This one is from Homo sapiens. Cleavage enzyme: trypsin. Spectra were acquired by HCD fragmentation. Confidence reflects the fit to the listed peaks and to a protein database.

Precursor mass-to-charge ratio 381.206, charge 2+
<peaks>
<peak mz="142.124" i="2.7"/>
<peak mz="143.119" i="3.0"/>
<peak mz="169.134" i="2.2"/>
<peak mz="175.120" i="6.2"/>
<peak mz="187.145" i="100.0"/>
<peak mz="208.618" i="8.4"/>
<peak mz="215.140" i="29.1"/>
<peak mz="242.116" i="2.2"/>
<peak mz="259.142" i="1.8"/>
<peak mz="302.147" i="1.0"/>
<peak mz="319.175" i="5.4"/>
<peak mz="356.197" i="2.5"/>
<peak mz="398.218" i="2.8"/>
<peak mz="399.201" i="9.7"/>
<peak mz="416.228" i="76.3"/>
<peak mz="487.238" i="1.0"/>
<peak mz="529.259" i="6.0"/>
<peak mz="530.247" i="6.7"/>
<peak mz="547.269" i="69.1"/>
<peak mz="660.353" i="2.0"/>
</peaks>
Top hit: TIMPGSR
Match confidence: 0.99
Modified residues: none
Chemical formula: C31H56N10O10S
Calculated mass: 760.3902 Da
Explained intensity: 96%
Bond coverage: 5 of 6
From protein: Four and a half LIM domains protein 5 (FHL5, Q5TD97)
Measured neutral mass: 760.397 Da
Annotated peaks: 175.120 [y1], 187.145 [a2], 208.618 [y4^2], 215.140 [b2], 242.116 [int(PGS)], 302.147 [y3-17], 319.175 [y3], 398.218 [y4-18], 399.201 [y4-17], 416.228 [y4], 529.259 [y5-18], 530.247 [y5-17], 547.269 [y5], 660.353 [y6]